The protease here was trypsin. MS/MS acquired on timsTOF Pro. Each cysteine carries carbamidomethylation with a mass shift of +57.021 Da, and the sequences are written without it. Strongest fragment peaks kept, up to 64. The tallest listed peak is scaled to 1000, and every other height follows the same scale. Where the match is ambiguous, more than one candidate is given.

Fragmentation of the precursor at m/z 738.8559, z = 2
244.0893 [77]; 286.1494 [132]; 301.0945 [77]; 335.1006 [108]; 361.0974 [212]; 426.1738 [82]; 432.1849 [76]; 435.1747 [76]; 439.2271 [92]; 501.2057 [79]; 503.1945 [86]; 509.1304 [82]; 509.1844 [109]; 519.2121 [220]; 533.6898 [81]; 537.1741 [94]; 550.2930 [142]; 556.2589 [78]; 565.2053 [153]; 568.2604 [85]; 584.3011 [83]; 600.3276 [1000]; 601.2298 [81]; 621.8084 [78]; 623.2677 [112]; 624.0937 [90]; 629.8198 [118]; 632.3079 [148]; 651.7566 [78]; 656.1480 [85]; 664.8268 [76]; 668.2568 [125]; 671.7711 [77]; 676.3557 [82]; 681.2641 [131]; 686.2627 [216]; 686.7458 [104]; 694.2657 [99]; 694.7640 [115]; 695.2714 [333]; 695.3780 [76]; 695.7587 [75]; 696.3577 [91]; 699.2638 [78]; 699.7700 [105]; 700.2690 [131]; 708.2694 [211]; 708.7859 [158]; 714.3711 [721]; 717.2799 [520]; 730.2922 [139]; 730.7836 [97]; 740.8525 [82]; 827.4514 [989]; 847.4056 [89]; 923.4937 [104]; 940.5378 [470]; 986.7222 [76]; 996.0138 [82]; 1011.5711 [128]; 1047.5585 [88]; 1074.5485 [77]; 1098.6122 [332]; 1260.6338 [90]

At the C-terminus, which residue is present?
K (lysine).

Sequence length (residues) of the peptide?
Residues: 13.

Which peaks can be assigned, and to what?
600.33: y5, 714.37: y6 +N, 827.45: y7 +L, 940.54: y8 +L, 1011.57: y9 +A, 1098.61: y10 +S, 629.82: y11(2+) +C, 537.17: b5, 696.36: y6-H2O, 664.83: y12-NH3(2+), 361.10: b3-H2O, 335.10: SCS internal, 432.18: CSAL internal, 439.23: LNPN internal

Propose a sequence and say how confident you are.
MSCSALLNPNLEK
Reliability: confident